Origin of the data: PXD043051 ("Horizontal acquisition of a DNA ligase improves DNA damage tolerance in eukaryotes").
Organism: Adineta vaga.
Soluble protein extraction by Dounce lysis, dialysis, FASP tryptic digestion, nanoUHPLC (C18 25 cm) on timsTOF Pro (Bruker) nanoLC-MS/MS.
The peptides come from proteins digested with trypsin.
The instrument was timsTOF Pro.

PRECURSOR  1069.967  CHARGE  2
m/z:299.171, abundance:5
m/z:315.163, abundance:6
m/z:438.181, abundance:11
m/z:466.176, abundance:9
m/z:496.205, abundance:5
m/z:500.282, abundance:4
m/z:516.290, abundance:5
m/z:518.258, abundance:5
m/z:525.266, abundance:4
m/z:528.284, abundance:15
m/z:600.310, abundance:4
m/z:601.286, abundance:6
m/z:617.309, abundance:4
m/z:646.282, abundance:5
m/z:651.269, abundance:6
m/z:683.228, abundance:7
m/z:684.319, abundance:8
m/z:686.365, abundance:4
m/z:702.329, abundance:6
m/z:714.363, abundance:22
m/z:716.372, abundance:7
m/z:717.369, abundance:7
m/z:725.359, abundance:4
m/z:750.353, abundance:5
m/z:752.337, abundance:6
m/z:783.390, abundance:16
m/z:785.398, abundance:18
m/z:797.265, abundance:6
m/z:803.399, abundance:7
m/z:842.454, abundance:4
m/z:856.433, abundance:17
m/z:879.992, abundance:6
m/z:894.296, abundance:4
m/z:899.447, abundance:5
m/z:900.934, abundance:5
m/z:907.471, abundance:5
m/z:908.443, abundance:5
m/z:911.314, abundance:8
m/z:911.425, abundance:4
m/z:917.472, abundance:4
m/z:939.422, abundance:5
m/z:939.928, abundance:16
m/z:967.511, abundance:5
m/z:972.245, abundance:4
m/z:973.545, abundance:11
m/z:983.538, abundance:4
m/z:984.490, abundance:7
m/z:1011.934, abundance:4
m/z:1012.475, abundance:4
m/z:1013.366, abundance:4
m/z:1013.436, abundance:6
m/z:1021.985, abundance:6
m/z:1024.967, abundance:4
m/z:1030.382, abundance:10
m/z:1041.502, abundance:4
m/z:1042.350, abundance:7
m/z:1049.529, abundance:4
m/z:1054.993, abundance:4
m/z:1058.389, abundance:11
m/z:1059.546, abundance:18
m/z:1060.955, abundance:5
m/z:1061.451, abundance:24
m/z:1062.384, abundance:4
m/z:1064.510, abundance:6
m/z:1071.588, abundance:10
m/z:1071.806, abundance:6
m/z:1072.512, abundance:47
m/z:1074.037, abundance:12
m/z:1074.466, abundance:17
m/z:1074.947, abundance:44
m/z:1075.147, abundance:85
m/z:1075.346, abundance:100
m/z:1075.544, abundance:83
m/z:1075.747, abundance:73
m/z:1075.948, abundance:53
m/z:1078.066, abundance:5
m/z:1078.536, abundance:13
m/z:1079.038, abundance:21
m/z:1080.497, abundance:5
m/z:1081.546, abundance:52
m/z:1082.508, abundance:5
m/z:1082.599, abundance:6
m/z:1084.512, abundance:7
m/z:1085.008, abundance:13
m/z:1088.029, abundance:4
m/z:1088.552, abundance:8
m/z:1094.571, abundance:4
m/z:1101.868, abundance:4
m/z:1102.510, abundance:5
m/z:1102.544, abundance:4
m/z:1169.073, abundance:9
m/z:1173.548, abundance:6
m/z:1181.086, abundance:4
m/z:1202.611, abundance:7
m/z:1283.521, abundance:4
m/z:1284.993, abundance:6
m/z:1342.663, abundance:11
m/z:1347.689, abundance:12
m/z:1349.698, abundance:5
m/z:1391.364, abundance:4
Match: TC[+57.0215]GFGC[+57.0215]NGGFPQAAWSFFK 0.99
Elemental formula: C98H131N25O26S2
Calculated mass: 2137.9139 Da
Explained intensity: 20%
Precursor neutral mass: 2137.919 Da
Residues the ladder does not order: T1-C2, G3-F4, G5-C6, S16-K19
Peak annotations: 1081.546 (y9), 1061.451 (parent-NH3++), 714.363 (y5), 785.398 (y6), 856.433 (y7), 528.284 (y4), 438.181 (a4), 1342.663 (y12), 1058.389 (b10), 1030.382 (a10), 466.176 (b4), 911.314 (b9), 683.228 (b6), 984.490 (y8), 797.265 (b7), 1064.510 (y9-NH3), 939.422 (y17++), 1060.955 (parent-H2O++), 894.296 (b9-NH3)